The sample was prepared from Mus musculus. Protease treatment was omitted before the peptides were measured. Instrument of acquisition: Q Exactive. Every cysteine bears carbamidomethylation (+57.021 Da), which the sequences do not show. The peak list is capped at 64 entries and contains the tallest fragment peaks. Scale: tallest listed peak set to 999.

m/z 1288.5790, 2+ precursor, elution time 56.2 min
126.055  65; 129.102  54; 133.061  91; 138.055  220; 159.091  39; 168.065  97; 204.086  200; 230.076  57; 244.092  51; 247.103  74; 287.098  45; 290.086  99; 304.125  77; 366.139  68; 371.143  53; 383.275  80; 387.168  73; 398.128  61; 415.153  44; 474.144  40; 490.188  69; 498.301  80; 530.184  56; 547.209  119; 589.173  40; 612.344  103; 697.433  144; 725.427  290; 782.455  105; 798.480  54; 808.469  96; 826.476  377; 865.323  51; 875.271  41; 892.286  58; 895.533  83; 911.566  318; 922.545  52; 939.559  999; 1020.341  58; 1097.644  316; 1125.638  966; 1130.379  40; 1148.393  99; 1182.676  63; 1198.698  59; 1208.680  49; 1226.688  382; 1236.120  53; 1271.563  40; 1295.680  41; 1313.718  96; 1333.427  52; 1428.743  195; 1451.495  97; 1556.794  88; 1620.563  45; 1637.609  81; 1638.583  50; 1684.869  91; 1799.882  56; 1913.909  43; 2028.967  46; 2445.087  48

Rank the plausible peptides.
1) LLRDNLTLWTSDQQDDDGGEGNN, confident, 99%

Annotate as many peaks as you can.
{"b(8)": 939.559, "b(9)": 1125.638, "b(10)": 1226.688, "b(7)": 826.476, "a(8)": 911.566, "a(9)": 1097.644, "b(6)": 725.427, "b(12)": 1428.743, "a(6)": 697.433, "y(6)": 547.209, "b(5)": 612.344, "y(11)": 1148.393, "y(14)": 1451.495, "b(11)": 1313.718, "b(7)-H2O": 808.469, "y(1)": 133.061, "b(14)": 1684.869, "b(13)": 1556.794, "b(4)": 498.301, "b(3)": 383.275, "y(3)": 304.125, "y(2)": 247.103, "y(5)": 490.188, "y(10)": 1020.341, "y(9)": 892.286, "y(2)-NH3": 230.076, "y(6)-NH3": 530.184, "b(15)": 1799.882, "a(7)": 798.480, "y(13)-NH3": 1333.427, "DQ internal": 244.092, "b(10)-H2O": 1208.680, "y(15)-NH3": 1620.563, "y(3)-NH3": 287.098, "y(4)-H2O": 415.153, "y(9)-NH3": 875.271, "QDDD internal": 474.144, "W immonium": 159.091}